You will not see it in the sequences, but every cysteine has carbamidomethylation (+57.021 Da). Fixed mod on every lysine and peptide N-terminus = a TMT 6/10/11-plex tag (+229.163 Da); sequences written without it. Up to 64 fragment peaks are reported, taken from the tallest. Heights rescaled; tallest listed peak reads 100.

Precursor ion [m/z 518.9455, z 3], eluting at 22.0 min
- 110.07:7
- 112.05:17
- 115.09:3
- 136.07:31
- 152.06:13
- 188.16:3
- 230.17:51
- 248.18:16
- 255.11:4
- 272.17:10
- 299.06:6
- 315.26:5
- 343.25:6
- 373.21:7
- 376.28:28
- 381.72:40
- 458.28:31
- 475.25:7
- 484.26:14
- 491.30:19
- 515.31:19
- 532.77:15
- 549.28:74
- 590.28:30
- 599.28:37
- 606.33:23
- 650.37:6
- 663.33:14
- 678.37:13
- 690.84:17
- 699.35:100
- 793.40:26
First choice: LDGYDRDDK
Match probability: 99%
Modifications: only the fixed ones
Formula: C61[13C]8H109N15[15N]2O23
Theoretical neutral mass: 1553.8091 Da
Mass error: +3.6 ppm
Share of listed intensity explained: 58%
Bond coverage: 8 of 8
Source protein: Acidic leucine-rich nuclear phosphoprotein 32 family member A (ANP32A, P39687)
Residues: 145-153
Protein's organism: Homo sapiens
Neutral mass: 1553.815 Da
Peptide ends: one end was not made by the enzyme
Residues the ladder does not order: none
Marked peaks:
230.17 intact tag
315.26 a1
343.25 b1
373.21 y4-NH3++
376.28 y1
381.72 y4++
458.28 b2
475.25 b6++
491.30 y2
515.31 b3
532.77 b7++
549.28 y7++
590.28 b8++
606.33 y3
650.37 a4
678.37 b4
793.40 b5

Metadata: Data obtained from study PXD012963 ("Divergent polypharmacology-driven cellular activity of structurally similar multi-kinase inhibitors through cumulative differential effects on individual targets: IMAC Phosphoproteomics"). The sample was sourced from Homo sapiens. Sample details: strain: NCI-H1155; material: cells; health: lung cancer cell line; dose: 1 µM; time: 3 h; extract: IMAC phosphopeptide enrichment; tmt channels: DMSO vehicle, foretinib, cabozantinib (duplicates each). Protein digestion was performed with trypsin. Tandem mass spectra were obtained on Q Exactive.